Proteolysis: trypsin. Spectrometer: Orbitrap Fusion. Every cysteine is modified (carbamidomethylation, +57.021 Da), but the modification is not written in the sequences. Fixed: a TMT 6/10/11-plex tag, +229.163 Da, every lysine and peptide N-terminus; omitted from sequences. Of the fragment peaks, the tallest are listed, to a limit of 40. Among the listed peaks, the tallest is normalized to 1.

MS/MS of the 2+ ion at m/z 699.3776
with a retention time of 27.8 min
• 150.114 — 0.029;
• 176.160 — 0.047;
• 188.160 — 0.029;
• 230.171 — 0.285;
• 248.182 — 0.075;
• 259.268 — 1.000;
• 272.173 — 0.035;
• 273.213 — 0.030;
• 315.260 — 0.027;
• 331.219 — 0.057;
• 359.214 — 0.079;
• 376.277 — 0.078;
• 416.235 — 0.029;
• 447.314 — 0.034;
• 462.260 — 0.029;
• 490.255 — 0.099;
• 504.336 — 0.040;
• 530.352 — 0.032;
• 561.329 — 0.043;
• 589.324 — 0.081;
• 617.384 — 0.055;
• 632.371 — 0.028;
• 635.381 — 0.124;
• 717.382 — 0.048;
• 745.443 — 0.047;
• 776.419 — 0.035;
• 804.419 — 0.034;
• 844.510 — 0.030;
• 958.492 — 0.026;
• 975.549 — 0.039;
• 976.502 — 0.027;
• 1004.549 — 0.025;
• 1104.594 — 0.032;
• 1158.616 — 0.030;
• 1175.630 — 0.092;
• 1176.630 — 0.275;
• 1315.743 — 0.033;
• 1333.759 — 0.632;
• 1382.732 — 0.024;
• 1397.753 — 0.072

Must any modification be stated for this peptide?
Yes. Mods: oxidation on M6.

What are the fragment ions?
mz,ion
376.28,y1
447.31,y2
359.21,b1
490.26,b2
589.32,b3
717.38,b4
804.42,b5
530.35,y3-CH4SO
617.38,y4-CH4SO
745.44,y5-CH4SO
844.51,y6-CH4SO
975.55,y7-CH4SO
958.49,b7-CH4SO
331.22,a1
462.26,a2
561.33,a3
776.42,a5
1397.75,prec
230.17,cleaved tag

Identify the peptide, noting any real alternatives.
EMVQSM[Oxidation]AK
Estimated confidence: high, 99%

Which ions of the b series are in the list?
b1, b2, b3, b4 and b5.

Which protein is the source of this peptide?
Bifunctional malic/malolactic enzyme (ytsJ, O34962), residues 270 to 277.